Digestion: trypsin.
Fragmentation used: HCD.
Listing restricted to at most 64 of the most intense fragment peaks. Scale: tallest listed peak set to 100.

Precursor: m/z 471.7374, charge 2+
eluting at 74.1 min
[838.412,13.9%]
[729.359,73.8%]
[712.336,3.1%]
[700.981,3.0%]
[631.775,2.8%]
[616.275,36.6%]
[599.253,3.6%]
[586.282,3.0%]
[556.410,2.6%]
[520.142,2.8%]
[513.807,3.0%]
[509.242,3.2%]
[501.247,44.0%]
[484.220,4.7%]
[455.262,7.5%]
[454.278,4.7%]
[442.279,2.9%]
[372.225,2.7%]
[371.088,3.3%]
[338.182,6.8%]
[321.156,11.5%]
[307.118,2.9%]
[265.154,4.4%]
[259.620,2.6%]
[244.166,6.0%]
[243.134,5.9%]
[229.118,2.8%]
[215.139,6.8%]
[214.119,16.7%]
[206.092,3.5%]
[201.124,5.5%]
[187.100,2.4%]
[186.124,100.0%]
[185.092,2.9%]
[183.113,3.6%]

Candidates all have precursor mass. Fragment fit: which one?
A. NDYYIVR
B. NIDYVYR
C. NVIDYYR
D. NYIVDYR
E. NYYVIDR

NVIDYYR, listed as C.

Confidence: firm
Annotated peaks: a(2) 186.124; internal ID-CO 201.124; b(2) 214.119; internal ID 229.118; y(2)-NH3 321.156; y(2) 338.182; y(3)-NH3 484.220; y(3) 501.247; y(4)-NH3 599.253; y(4) 616.275; y(5)-NH3 712.336; y(5) 729.359